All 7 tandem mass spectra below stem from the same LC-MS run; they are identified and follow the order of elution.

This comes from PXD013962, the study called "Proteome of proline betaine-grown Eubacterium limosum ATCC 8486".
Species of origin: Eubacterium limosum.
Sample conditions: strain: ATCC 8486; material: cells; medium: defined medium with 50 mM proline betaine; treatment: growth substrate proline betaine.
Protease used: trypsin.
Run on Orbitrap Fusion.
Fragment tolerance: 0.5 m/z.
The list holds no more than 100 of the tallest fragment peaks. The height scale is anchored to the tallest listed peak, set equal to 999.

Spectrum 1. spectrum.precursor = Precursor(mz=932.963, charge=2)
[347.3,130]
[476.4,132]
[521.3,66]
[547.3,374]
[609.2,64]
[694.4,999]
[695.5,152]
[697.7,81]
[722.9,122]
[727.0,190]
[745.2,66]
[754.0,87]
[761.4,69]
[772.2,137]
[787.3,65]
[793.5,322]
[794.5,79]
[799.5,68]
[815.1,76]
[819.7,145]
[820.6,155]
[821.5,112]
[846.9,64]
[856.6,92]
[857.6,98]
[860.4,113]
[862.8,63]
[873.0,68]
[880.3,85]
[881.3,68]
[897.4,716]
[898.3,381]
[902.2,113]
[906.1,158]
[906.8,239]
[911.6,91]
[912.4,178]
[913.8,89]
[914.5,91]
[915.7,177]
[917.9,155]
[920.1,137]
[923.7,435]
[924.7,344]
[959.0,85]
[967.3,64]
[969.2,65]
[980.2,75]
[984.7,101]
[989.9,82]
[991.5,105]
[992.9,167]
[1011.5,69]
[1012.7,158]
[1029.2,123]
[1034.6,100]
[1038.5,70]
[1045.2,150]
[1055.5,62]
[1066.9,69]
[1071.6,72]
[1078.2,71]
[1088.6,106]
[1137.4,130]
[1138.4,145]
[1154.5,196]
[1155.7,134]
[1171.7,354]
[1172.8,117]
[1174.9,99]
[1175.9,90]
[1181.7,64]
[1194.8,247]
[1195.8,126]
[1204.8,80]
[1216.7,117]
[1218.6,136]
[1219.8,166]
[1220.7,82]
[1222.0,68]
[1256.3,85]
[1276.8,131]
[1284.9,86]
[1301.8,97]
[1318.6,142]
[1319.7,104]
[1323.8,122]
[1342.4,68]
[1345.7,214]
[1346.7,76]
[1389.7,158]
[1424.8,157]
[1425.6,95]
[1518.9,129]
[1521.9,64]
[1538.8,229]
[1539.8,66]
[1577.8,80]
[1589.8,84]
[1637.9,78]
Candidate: INVNTEC[Carbamidomethyl]QLVFAEATR
Assignment confidence: 99%
Competing matches: none found
Mods: carbamidomethylation on C7; Monoisotopic mass: 1863.9149 Da; Share of listed intensity explained: 37%; Neutral mass: 1863.911 Da; Order not fixed by the main ion series: I1-N2, E6-C7, Q8-L9, T15-R16
Peak identities: y3 +ATR (347.3), y4 +E (476.4), y5 +A (547.3), y6 +F (694.4), y7 +V (793.5), y9 +QL (1034.6), y11 +EC[Carbamidomethyl] (1323.8), y12 +T (1424.8), y13 +N (1538.8), y14 +V (1637.9), y14(2+) (819.7), b10 (1171.7), b11 +F (1318.6), b12 +A (1389.7), b13 +E (1518.9), b14 +A (1589.8), y13-17 (1521.9), b9-17 (1055.5), b10-17 (1154.5), b11-17 (1301.8), prec-18(2+) (923.7), y6 13C (695.5), y7 13C (794.5), b10-17 13C (1155.7), b10 13C (1172.8), b11 13C (1319.7), y12 13C (1425.6), y13 13C (1539.8)

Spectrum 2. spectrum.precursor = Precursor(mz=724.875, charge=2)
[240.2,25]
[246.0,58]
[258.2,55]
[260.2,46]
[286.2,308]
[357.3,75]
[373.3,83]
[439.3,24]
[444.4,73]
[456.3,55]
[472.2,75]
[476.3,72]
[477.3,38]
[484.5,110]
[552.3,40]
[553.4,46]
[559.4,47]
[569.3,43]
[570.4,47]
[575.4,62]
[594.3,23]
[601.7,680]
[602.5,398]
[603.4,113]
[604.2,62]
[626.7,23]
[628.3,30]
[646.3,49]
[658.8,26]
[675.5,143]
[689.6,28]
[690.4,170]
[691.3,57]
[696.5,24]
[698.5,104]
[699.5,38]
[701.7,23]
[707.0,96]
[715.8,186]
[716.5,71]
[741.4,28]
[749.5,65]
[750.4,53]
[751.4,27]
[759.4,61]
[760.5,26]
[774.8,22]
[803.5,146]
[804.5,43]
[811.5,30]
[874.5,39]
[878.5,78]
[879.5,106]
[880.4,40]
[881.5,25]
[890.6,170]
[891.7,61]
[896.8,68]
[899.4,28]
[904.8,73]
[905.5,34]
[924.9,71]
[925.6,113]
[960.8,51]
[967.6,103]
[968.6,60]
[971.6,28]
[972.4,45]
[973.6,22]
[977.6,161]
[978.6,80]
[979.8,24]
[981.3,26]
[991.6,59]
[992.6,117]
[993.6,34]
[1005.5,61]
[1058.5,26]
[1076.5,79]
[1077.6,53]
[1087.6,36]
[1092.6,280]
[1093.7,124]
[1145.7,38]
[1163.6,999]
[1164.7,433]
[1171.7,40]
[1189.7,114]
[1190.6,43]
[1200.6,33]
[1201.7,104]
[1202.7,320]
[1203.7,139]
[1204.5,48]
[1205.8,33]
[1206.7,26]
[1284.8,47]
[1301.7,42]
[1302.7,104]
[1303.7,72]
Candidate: VWADSSLDMAIIK
Assignment confidence: 99%
Competing matches: none found
Mods: none; Monoisotopic mass: 1447.7381 Da; Share of listed intensity explained: 50%; Neutral mass: 1447.735 Da; Order not fixed by the main ion series: none
Peak identities: y2 +IK (260.2), y3 +I (373.3), y5 +MA (575.4), y6 +D (690.4), y7 +L (803.5), y8 +S (890.6), y9 +S (977.6), y10 +D (1092.6), y11 +A (1163.6), y12(2+) +W (675.5), b2 +VW (286.2), b3 +A (357.3), b4 +D (472.2), b5 +S (559.4), b6 +S (646.3), b7 +L (759.4), b8 +D (874.5), b9 +M (1005.5), b10 +A (1076.5), b11 +I (1189.7), b12 +I (1302.7), y11-18 (1145.7), b6-18 (628.3), b7-18 (741.4), b10-18 (1058.5), a2 (258.2), prec-18(2+) (715.8), y6 13C (691.3), b7 13C (760.5), y7 13C (804.5), y8 13C (891.7), y9 13C (978.6), b10 13C (1077.6), y10 13C (1093.7), y11 13C (1164.7), b11 13C (1190.6), b12 13C (1303.7)

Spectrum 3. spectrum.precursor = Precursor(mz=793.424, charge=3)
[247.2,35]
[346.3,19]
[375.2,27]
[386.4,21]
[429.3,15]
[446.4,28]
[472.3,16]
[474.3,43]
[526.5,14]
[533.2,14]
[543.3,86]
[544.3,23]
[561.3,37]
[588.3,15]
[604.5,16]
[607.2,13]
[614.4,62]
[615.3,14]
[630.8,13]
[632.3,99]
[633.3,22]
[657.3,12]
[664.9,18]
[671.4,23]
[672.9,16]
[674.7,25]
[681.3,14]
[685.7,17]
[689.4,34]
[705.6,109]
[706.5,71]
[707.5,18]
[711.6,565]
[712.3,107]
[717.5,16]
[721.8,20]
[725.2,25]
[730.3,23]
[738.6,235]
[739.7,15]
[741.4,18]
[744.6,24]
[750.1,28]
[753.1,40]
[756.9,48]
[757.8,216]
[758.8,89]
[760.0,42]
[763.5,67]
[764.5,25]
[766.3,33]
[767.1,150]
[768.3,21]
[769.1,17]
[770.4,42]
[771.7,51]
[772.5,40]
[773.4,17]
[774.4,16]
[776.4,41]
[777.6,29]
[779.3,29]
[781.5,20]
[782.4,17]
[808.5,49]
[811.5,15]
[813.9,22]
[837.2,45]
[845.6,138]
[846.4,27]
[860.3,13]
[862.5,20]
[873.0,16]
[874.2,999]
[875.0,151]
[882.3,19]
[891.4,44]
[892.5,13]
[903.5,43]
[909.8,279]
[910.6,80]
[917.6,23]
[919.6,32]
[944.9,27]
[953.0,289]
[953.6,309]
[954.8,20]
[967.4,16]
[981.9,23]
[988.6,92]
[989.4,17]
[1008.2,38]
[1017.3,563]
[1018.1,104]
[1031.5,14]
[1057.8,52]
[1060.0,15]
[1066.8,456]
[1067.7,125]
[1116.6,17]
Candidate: FVVGASAGVDPSIMGVGPIFSSRK
Assignment confidence: 90%
Competing matches: none found
Mods: none; Monoisotopic mass: 2377.2464 Da; Share of listed intensity explained: 59%; Taxon: Eubacterium limosum; Neutral mass: 2377.250 Da; Order not fixed by the main ion series: F1-V2, V9-D10, P11-V16, G17-K24
Peak identities: y8 (891.4), y14(2+) (738.6), y16(2+) +VD (845.6), y17(2+) +G (874.2), y18(2+) +A (909.8), y19(2+) +S (953.0), y20(2+) +A (988.6), y21(2+) +G (1017.3), y22(2+) +V (1066.8), y22(3+) (711.6), b2 +FV (247.2), b5 +VGA (474.3), b6 +S (561.3), b7 +A (632.3), b8 +G (689.4), b10 +VD (903.5), y22-18(3+) (705.6), b6-18 (543.3), b7-18 (614.4), b8-18 (671.4), b9-18 (770.4), b7-18 13C (615.3), b7 13C (633.3), y8 13C (892.5)

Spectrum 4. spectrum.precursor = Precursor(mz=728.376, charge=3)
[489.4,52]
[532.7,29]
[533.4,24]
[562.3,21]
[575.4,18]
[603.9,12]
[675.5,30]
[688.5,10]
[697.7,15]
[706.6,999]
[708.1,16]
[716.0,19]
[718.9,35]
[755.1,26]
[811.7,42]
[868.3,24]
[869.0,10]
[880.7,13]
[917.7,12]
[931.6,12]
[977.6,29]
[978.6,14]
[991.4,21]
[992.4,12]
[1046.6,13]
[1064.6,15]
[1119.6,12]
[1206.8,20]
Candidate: ADYVILDESLSPETYAVAVK
Assignment confidence: 90%
Competing matches: none found
Mods: none; Monoisotopic mass: 2182.1045 Da; Share of listed intensity explained: 17%; Neutral mass: 2182.106 Da; Order not fixed by the main ion series: A1-V4, D7-L10, P12-K20
Peak identities: y9 (977.6), y9(2+) (489.4), y10 +S (1064.6), y14(2+) (755.1), y15(2+) +L (811.7), y16(2+) +I (868.3), b5 (562.3), b6 +L (675.5), b11 (1206.8), y9 13C (978.6)

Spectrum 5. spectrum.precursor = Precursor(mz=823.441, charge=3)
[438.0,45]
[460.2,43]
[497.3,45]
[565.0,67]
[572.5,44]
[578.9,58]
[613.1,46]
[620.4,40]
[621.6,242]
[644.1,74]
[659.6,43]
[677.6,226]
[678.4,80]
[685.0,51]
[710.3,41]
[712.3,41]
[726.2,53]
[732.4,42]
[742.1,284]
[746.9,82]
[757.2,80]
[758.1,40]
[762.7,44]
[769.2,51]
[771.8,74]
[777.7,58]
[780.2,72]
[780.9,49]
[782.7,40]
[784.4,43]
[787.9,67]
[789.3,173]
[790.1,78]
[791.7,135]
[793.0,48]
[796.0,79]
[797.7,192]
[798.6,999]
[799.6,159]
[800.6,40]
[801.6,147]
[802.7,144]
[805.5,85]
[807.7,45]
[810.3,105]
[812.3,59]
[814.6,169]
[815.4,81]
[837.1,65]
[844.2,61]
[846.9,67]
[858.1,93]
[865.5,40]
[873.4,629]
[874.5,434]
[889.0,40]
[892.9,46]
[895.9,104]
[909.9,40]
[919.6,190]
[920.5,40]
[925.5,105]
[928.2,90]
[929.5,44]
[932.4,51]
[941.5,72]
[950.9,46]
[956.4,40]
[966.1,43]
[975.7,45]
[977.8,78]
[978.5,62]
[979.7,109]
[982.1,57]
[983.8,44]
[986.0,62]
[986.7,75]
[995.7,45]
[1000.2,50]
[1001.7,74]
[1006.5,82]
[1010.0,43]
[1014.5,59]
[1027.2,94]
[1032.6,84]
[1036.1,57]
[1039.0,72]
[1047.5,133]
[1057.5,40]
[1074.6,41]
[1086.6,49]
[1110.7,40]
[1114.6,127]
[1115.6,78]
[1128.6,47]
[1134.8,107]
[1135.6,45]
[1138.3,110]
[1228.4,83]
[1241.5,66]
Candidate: TVTAGNAELEAALLQIPGVMINDK
Assignment confidence: 90%
Competing matches: none found
Mods: none; Monoisotopic mass: 2467.2992 Da; Share of listed intensity explained: 35%; Neutral mass: 2467.301 Da; Order not fixed by the main ion series: T1-V2, T3-A11, Q15-I16, P17-V19, M20-I21, N22-K24
Peak identities: y5 (620.4), y8 +PGV (873.4), y10 +QI (1114.6), y22(2+) (1134.8), b11 (1057.5), b12 +A (1128.6), b13 +L (1241.5), b13(2+) (621.6), b16(2+) +LQI (798.6), b19(2+) +PGV (925.5), b21(2+) +MI (1047.5), y14(2+) or b15(2+) (742.1), y8 13C (874.5), y10 13C (1115.6)

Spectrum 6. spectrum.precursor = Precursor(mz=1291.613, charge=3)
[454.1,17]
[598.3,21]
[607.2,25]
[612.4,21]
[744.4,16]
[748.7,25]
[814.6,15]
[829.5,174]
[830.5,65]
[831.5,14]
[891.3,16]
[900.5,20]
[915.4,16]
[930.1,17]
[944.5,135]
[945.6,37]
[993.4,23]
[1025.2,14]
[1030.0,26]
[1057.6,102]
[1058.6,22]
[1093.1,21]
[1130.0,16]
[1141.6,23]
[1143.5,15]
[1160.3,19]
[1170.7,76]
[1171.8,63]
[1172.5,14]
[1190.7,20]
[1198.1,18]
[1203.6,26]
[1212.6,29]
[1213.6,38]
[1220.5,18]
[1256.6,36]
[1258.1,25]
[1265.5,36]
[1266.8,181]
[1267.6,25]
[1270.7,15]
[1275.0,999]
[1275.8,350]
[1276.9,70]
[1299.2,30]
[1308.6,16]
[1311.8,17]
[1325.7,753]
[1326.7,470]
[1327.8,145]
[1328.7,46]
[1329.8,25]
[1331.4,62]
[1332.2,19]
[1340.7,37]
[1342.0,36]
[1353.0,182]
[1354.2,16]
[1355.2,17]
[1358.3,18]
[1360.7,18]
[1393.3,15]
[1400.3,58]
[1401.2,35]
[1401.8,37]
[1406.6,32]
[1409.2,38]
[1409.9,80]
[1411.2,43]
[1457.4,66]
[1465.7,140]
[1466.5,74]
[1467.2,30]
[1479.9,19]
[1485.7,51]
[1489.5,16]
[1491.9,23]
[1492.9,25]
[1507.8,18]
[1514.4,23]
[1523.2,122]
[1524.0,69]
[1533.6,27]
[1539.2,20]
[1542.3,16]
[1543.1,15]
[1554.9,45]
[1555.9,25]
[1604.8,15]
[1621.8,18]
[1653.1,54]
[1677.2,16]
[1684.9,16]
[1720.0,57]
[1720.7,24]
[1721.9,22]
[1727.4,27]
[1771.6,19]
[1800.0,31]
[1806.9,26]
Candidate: RTASYADDFNAIPGFADYVQDNTGLILDPYFSSTK
Assignment confidence: 90%
Competing matches: none found
Mods: none; Monoisotopic mass: 3871.8217 Da; Share of listed intensity explained: 56%; Taxon: Eubacterium limosum; Neutral mass: 3871.817 Da; Order not fixed by the main ion series: R1-D7, D8-N10, P13-T23, G24-L25, P29-K35
Peak identities: y7 (829.5), y8 +D (944.5), y9 +L (1057.6), y10 +I (1170.7), y12 +GL (1340.7), y23(2+) (1275.0), y24(2+) +I (1331.4), y28(2+) (1554.9), b10 (1141.6), b11 +A (1212.6), b12 +I (1325.7), b27(2+) (1465.7), b28(2+) +D (1523.2), b20-18(2+) (1093.1), b23-18(2+) (1258.1), y11-17 or b23(2+) (1266.8), y7 13C (830.5), y8 13C (945.6), y9 13C (1058.6), y10 13C (1171.8), b12 13C (1326.7)

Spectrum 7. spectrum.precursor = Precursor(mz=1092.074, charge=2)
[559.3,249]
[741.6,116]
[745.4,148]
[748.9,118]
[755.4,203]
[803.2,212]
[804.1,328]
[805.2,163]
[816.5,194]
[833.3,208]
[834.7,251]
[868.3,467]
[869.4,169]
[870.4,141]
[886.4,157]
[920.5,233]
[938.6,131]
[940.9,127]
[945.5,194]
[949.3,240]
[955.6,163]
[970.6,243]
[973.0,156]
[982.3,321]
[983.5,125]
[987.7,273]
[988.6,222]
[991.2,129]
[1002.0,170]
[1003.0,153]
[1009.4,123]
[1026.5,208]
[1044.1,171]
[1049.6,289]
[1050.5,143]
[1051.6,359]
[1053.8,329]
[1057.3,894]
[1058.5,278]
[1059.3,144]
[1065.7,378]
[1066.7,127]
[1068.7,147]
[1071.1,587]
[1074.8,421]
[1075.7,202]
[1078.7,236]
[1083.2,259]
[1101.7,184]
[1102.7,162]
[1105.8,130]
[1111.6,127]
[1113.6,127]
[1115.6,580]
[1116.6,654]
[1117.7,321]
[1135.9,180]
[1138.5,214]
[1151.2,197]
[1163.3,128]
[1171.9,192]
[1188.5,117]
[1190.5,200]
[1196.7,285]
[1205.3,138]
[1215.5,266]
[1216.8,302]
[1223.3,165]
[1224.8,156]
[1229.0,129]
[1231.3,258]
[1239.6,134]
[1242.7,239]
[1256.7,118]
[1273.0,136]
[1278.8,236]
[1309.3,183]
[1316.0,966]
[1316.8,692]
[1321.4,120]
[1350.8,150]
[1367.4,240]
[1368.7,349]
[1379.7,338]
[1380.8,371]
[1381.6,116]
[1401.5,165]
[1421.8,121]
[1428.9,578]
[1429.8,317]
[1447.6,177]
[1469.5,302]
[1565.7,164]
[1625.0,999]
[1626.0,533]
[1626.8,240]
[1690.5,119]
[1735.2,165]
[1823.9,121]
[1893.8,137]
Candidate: NESDLPVISIGLEALNEEIK
Assignment confidence: 99%
Competing matches: none found
Mods: none; Monoisotopic mass: 2182.1369 Da; Share of listed intensity explained: 30%; Neutral mass: 2182.133 Da; Order not fixed by the main ion series: N1-E2, S3-L5, P6-V7, G11-L12, L15-K20
Peak identities: y6 (745.4), y7 +A (816.5), y8 +E (945.5), y10 +GL (1115.6), y12 +SI (1316.0), y13 +I (1428.9), y15 +PV (1625.0), y18(2+) +SDL (970.6), b5 (559.3), b7 +PV (755.4), b8 +I (868.3), b9 +S (955.6), b10 +I (1068.7), b9-17 (938.6), b13-17 (1350.8), b14-17 (1421.8), prec-18(2+) (1083.2), b8 13C (869.4), y12 13C (1316.8), y13 13C (1429.8), y15 13C (1626.0)